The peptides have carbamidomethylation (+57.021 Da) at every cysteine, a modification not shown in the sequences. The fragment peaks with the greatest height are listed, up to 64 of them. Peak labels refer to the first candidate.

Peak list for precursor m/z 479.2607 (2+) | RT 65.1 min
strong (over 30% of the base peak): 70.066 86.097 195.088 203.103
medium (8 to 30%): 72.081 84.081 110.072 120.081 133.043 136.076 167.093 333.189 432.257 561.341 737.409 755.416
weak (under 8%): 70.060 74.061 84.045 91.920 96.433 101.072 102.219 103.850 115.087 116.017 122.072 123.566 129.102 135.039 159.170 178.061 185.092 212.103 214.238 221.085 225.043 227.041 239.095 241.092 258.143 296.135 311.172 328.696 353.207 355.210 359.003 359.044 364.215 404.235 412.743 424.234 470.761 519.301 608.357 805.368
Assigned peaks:
- 203.103: y2
- 195.088: b2
- 296.135: b3
- 424.234: b4
- 608.357: b6
- 755.416: b7
- 185.092: y2-18
- 519.301: b5-18
- 737.409: b7-18
- 167.093: a2
- 70.066: P immonium
- 74.061: T immonium
- 84.081: K-17 immonium
- 86.097: L/I immonium
- 110.072: H immonium
- 120.081: F immonium
Rank 1: GHTKLAFPS (98%)
Modified residues: none | Chemical formula: C44H68N12O12 | Theoretical neutral mass: 956.5080 Da | Share of listed intensity explained: 59% | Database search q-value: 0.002 | Source protein: Sequestosome-1 (SQSTM1, Q13501) | Residues: 162-170 | Precursor neutral mass: 956.507 Da | Peptide ends: one end was not made by the enzyme

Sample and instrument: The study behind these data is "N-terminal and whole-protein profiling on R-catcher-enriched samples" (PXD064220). The sample was prepared from Homo sapiens. The study purifies N-terminally arginylated proteins and their interacting partners from human cell lines (HMEC and T-47D) using the R-catcher affinity reagent. The enriched proteins are profiled by N-terminomics and whole-protein proteomics. These runs are the whole-protein (global) analysis, split into high-pH reversed-phase fractions across four samples. Sample details: material: cell line lysate, R-catcher-enriched proteins; treatment: R-catcher pull-down (N-terminal arginylation binder); extract: whole-protein tryptic digest, high-pH RPLC fractionated; fraction: high-pH fraction 03. The proteins had been digested by trypsin. Acquisition: HCD on Q Exactive.